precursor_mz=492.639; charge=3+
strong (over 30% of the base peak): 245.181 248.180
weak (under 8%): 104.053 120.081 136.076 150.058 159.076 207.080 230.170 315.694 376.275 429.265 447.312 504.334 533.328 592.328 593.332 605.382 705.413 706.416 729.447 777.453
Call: [TMT6plex]-VFGPVAATQK[TMT6plex]
Assignment confidence: 90%
Modifications: a TMT 6/10/11-plex tag on the N-terminus and a TMT 6/10/11-plex tag on K10
Matched intensity: 10%
Bonds covered: 5 of 9
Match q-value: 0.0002
Neutral mass: 1474.895 Da
Order taken from the database: V1-G3, P4-V5
Peak identities:
m/z 230.17: intact tag
m/z 376.28: y1
m/z 533.33: b3
m/z 120.08: F immonium
m/z 729.45: b5
m/z 504.33: y2
m/z 605.38: y3

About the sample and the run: Organism of origin: Oceanidesulfovibrio marinus. Peptides were generated by digestion with trypsin. Tandem mass spectra were obtained on Q Exactive Plus by means of HCD fragmentation.